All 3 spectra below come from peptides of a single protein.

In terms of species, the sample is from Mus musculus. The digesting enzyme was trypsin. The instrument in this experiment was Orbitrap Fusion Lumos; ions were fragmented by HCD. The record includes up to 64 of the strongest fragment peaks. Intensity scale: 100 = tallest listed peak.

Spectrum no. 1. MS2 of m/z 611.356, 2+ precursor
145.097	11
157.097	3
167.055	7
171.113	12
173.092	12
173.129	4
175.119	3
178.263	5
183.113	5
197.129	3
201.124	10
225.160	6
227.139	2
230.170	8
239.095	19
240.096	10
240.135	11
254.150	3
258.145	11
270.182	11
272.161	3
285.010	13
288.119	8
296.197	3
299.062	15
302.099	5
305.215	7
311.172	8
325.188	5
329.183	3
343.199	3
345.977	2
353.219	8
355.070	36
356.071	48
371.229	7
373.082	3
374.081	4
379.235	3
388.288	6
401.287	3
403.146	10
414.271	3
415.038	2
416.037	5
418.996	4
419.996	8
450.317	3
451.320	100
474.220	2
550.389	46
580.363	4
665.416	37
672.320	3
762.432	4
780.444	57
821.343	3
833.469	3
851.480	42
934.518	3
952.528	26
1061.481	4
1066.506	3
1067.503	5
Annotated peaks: y1+ (451.320), y2+ (550.389), y3+ (665.416), y4+ (780.444), y5+ (851.480), y6+ (952.528), b2+ (171.113), b3+ (270.182), b4+ (371.229), b7+ (672.320), y4-H2O+ (762.432), y5-H2O+ (833.469), y6-H2O+ (934.518), b4-H2O+ (353.219), internal-TA-CO (145.097), internal-GV (157.097), internal-TA (173.092), internal-VT-CO (173.129), internal-VT-H2O (183.113), internal-VT (201.124), internal-GVT-H2O (240.135), internal-VTA-H2O (254.150), internal-GVT (258.145), internal-VTA (272.161), internal-TAD (288.119), internal-ADD (302.099), internal-GVTA (329.183), internal-TADD (403.146), intact tag (305.215)
Call: LGVTADDVK(+304.21) - 0.99

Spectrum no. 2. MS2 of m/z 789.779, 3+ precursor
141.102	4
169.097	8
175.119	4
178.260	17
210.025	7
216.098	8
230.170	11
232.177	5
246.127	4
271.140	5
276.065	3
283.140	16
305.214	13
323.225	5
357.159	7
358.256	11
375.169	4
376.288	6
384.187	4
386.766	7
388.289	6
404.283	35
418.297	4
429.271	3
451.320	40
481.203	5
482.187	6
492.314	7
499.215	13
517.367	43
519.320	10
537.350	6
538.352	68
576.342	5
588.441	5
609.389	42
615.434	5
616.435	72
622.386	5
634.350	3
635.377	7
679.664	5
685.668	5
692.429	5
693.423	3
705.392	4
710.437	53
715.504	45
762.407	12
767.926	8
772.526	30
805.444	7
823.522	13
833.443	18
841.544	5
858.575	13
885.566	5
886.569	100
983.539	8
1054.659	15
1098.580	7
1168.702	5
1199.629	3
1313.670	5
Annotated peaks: y1+ (451.320), y2+ (538.352), y3+ (609.389), y4+ (710.437), y5+ (823.522), y7+ (1098.580), y8+ (1199.629), y9+ (1313.670), b1+ (404.283), b2+ (517.367), b3+ (616.435), b4+ (715.504), b5+ (772.526), b6+ (886.569), b8+ (1054.659), b9+ (1168.702), y4-H2O+ (692.429), a1+ (376.288), a3+ (588.441), a6+ (858.575), internal-PA-CO (141.102), internal-PA (169.097), internal-NT (216.098), internal-VGN (271.140), internal-N(+0.98)C(+57.02) (276.065), internal-NPA (283.140), internal-C(+57.02)LT-H2O (357.159), internal-C(+57.02)LT (375.169), internal-PANT (384.187), internal-PANTN(+0.98) (499.215), intact tag (305.214)
Call: (+304.21)-VIVVGNPANTN(+0.98)C(+57.02)LTASK(+304.21) - 0.99

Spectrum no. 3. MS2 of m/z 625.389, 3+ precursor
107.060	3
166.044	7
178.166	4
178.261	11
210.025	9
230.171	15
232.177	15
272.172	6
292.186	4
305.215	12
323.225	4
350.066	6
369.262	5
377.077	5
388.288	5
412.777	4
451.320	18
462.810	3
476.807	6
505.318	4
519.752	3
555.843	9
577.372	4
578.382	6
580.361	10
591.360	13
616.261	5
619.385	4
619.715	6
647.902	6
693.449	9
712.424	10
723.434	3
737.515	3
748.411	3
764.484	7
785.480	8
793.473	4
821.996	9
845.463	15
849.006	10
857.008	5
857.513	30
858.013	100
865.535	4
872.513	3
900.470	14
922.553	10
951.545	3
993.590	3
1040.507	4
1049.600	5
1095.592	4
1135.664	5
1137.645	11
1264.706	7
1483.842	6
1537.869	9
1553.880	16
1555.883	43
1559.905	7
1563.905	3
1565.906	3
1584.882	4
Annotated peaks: y1+ (451.320), y2+ (580.361), y3+ (693.449), y4+ (764.484), y5+ (865.535), y6+ (922.553), y8+ (1137.645), b1+ (737.515), b1++ (369.262), b2++ (412.777), b3++ (476.807), b4++ (505.318), b5++ (555.843), b6++ (591.360), b7++ (647.902), b8++ (712.424), p-H2O+++ (619.385), p-NH3+++ (619.715), intact tag (305.215)
Call: (+304.21)-K(+304.21)SQGTALEK(+304.21) - 0.99

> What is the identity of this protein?
Malate dehydrogenase, cytoplasmic (Mdh1, P14152).

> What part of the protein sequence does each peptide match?
KSQGTALEK (110-118), VIVVGNPANTNCLTASK (126-142), LGVTADDVK (171-179).

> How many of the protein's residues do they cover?
The sequence coverage is 35 of 334 residues, equal to 10%.